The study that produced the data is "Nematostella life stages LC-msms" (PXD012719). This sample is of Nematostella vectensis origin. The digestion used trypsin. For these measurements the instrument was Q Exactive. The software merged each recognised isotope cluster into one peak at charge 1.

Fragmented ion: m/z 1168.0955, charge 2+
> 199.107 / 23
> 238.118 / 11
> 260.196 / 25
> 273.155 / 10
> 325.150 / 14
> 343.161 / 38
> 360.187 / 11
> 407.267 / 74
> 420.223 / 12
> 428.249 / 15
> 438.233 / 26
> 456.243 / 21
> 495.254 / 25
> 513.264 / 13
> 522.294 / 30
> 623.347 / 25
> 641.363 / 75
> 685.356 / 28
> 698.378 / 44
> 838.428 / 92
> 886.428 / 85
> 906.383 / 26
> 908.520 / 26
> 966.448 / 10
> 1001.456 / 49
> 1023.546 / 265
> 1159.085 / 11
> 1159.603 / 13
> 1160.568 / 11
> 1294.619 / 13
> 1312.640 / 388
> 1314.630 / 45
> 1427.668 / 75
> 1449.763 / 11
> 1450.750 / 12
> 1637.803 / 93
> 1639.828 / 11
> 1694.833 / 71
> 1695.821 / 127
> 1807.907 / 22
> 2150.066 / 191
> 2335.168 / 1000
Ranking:
#1 GKPTGSLGPIDPTIDSNYDFLK: firm
Calculated mass: 2334.1743 Da | Mass error: +0.9 ppm | Intensity explained: 85% | Cleavages seen: 12 of 21 | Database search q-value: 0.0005 | From protein: Beta-hexosaminidase (NEMVEDRAFT_v1g237718, A7RET7) | Taxon: Nematostella vectensis | Measured neutral mass: 2334.176 Da | Stretches of unproven order: G1-K2, P3-S6, P9-I10, P12-I14, S16-N17, L21-K22
Assignments:
y2	260.196
y3	407.267
y4	522.294
y5	685.356
y7	886.428
y8	1001.456
y11	1312.640
y12	1427.668
y14	1637.803
y15	1694.833
y16	1807.907
y20	2150.066
b7	641.363
b8	698.378
b10	908.520
b11	1023.546
b15	1449.763
y11-H2O	1294.619
b7-H2O	623.347
parent-H2O^2	1159.085
parent	2335.168
internal-PT	199.107
internal-PTGS	343.161
internal-PTGSL	456.243
internal-PTGSLG	513.264